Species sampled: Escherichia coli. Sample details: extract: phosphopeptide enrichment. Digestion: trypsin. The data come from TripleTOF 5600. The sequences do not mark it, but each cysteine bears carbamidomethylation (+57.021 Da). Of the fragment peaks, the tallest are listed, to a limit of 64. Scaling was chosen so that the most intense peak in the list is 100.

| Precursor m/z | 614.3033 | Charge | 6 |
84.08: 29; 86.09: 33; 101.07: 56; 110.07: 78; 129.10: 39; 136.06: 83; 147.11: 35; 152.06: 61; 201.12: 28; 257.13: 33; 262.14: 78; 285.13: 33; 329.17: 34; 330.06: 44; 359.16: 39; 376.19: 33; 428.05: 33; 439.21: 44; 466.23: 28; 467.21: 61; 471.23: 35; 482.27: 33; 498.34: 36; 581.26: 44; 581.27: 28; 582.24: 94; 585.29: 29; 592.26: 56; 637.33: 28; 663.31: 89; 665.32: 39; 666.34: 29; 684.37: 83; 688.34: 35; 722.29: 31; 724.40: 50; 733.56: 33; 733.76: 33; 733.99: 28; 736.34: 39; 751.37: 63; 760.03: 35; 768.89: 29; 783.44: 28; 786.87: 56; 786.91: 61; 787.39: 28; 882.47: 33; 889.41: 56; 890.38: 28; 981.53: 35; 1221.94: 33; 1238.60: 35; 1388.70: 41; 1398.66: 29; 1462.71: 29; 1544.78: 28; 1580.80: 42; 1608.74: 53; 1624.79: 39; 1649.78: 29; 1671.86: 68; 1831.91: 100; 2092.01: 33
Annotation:
  86.09 imm(L/I)
  101.07 a1
  110.07 imm(H)
  147.11 y1
  262.14 y2
  329.17 b3-18
  359.16 y3-17
  376.19 y3
  466.23 b4-18
  467.21 b4-17
  482.27 int LRDP
  581.26 b5-18
  582.24 b5-17
  585.29 b15^3
  592.26 y5
  663.31 y6
  736.34 b13-17^2
  751.37 y13^2
  786.87 y14^2
  889.41 y8
  1462.71 y25^2
  1608.74 b14-17
  1671.86 y15
  2092.01 b18-17
Peptide call: QAFHDASFM(ox)LRPAHQQQVADILRDPEASENDK (fairly confident, 90%)
PTMs: oxidation on M9
Elemental formula: C157H242N48O53S
Theoretical neutral mass: 3679.7438 Da
Precursor error: +8.8 ppm
Matched intensity: 44%
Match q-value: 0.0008
Species: Escherichia coli
Precursor neutral mass: 3679.776 Da